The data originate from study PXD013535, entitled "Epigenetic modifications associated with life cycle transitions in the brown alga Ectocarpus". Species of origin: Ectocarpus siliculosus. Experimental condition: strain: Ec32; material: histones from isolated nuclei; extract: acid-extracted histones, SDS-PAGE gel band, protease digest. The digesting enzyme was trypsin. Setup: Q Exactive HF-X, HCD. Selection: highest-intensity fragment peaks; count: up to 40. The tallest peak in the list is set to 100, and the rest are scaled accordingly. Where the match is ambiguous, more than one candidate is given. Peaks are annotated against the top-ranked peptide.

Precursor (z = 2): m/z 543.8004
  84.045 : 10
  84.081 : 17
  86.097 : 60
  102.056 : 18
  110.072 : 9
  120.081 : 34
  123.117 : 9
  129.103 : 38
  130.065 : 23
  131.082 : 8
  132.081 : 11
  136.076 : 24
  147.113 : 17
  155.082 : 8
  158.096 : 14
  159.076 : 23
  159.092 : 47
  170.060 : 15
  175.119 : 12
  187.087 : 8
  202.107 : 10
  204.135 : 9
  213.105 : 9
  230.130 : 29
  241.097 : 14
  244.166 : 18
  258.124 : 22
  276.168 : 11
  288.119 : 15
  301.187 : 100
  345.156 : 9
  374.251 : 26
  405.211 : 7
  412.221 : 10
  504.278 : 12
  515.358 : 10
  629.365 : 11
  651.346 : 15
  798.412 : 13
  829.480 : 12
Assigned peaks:
mz,ion
147.11,y1
204.14,y2
301.19,y3
629.37,y7
829.48,y9
258.12,b2
345.16,b3
129.10,y1-H2O
230.13,a2
131.08,AS-CO internal
155.08,PG internal
159.08,AS internal
84.08,immonium K-NH3
86.10,immonium L/I
159.09,immonium W
ID: WASISAAVPGK
Match confidence: 0.99
Not ruled out: none found
Modified residues: none
Mass error: -0.6 ppm
Matched intensity: 53%
Backbone bonds with an ion: 6 of 10
Organism: Ectocarpus siliculosus
Measured neutral mass: 1085.586 Da